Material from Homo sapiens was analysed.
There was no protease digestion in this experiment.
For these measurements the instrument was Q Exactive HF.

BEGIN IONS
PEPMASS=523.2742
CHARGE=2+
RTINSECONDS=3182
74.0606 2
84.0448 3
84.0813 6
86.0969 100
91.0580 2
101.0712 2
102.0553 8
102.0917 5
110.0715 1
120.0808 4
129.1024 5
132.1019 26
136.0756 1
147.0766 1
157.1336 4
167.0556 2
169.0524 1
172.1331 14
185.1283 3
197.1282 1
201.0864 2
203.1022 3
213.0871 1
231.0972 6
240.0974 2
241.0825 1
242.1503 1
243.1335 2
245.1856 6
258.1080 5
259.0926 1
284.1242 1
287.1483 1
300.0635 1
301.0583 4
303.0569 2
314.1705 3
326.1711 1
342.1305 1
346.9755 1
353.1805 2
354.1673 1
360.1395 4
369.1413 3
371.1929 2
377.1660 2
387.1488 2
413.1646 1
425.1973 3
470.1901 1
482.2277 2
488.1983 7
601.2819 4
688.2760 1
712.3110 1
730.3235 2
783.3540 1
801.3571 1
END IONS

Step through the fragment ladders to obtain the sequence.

The precursor ion at m/z 523.2742 carries charge 2+, so its neutral mass is 1044.534 Da.

b ladder (N-terminus first), start = proton (1.007):
b2 231.0972: +230.0899 = a gap consistent with E + T, or M + V
b3 360.1395: +129.0423 = E
b4 488.1983: +128.0588 = Q
b5 601.2819: +113.0836 = L/I
b6 730.3235: +129.0416 = E
b7 801.3571: +71.0336 = A
Difference between MH+ less water and the last b ion: 226.17 = perhaps L/I + L/I

Sequence with mass gaps: <230.0899>EQLEA<226.17>. L = Leu or Ile.

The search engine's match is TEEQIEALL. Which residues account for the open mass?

230.0899: TE, 230.090 by calculation
226.17: LL, 226.168 by calculation
Whole peptide: calculated 1044.534 Da, measured 1044.534.

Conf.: 99%
Peak labels: 74.06 a1, 84.04 imm. E-H2O, 86.10 imm. L/I, 101.07 imm. Q, 102.06 imm. E, 132.10 y1, 157.13 int AL-CO, 185.13 int AL, 201.09 int EA, 203.10 a2, 213.09 b2-H2O, 231.10 b2, 240.10 int EQ-H2O, 241.08 int EE-H2O, 242.15 int QI, 243.13 int IE, 245.19 y2, 258.11 int EQ, 259.09 int EE, 314.17 int IEA, 342.13 b3-H2O, 353.18 int EQI-H2O, 360.14 b3, 369.14 int EEQ-H2O, 371.19 int EQI, 387.15 int EEQ, 470.19 b4-H2O, 488.20 b4, 601.28 b5, 712.31 b6-H2O, 730.32 b6, 783.35 b7-H2O, 801.36 b7